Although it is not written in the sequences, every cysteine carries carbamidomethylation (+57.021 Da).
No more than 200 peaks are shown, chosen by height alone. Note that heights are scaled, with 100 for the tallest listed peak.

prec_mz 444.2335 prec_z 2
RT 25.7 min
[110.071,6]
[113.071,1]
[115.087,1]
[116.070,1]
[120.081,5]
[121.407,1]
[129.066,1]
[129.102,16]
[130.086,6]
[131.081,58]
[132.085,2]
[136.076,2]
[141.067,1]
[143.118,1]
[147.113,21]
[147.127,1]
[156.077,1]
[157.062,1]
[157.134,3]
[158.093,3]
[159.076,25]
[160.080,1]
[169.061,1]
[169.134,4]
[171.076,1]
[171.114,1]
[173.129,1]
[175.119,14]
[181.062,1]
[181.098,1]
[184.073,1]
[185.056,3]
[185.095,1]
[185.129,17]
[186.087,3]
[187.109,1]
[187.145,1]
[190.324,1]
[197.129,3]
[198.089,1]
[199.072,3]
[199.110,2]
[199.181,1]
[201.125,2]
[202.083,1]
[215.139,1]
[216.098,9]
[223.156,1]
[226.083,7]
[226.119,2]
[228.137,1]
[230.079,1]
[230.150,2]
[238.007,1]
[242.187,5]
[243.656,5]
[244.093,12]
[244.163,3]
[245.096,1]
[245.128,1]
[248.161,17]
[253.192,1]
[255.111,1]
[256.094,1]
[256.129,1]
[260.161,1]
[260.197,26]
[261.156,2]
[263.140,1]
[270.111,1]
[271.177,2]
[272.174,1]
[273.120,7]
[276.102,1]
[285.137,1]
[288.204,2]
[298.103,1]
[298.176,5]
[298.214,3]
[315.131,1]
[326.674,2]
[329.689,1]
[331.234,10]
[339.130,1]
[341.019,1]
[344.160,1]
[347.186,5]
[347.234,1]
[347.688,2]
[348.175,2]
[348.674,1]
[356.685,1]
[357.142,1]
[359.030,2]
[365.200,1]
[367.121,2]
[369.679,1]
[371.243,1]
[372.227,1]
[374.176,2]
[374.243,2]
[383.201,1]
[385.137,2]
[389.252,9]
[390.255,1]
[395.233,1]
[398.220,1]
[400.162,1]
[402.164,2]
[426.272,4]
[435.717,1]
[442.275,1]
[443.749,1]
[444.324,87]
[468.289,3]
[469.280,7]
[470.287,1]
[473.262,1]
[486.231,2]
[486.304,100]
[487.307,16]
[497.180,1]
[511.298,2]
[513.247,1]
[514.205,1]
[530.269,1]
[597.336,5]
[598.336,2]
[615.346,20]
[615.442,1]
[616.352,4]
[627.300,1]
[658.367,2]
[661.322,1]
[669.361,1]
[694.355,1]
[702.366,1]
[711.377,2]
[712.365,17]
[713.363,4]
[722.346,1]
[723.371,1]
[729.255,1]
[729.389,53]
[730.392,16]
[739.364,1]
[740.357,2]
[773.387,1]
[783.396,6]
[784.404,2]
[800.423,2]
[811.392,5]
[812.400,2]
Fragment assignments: 175.119 [y1+], 288.204 [y2+], 389.252 [y3+], 486.304 [y4+], 243.656 [y4++], 615.346 [y5+], 729.389 [y6+], 365.200 [y6++], 800.423 [y7+], 159.076 [b2+], 273.120 [b3+], 402.164 [b4+], 158.093 [y1-NH3+], 271.177 [y2-NH3+], 371.243 [y3-H2O+], 372.227 [y3-NH3+], 468.289 [y4-H2O+], 469.280 [y4-NH3+], 597.336 [y5-H2O+], 711.377 [y6-H2O+], 712.365 [y6-NH3+], 356.685 [y6-NH3++], 783.396 [y7-NH3+], 141.067 [b2-H2O+], 255.111 [b3-H2O+], 256.094 [b3-NH3+], 385.137 [b4-NH3+], 131.081 [a2+], 245.128 [a3+], 435.717 [precursor-NH3++], 171.114 [PT-CO internal], 181.098 [PT-H2O internal], 186.087 [AN internal], 187.145 [TL-CO internal], 197.129 [TL-H2O internal], 199.110 [PT internal], 215.139 [TL internal], 216.098 [NE-CO internal], 226.083 [NE-H2O internal], 244.093 [NE internal], 315.131 [ANE internal], 132.085 [a2+ iso1], 160.080 [b2+ iso1], 245.096 [NE internal iso1], 390.255 [y3+ iso1], 470.287 [y4-NH3+ iso1], 487.307 [y4+ iso1], 598.336 [y5-H2O+ iso1], 616.352 [y5+ iso1], 713.363 [y6-NH3+ iso1], 730.392 [y6+ iso1], 784.404 [y7-NH3+ iso1]
Likeliest peptide: SANEPTLR
Confidence: 0.99
Chemical formula: C36H62N12O14
Calculated mass: 886.4508 Da
Error: +1.8 ppm
Bonds covered: 7 of 7
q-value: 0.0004
Protein match: Fumarylacetoacetase isoform X1 (fah, A0AC58FY41)
Organism: Danio rerio
Precursor neutral mass: 886.452 Da
Peptide ends: one end was not made by the enzyme

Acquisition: Sample from Danio rerio. The sample was digested using trypsin. Spectra were acquired by HCD fragmentation; the instrument was Orbitrap Exploris 480.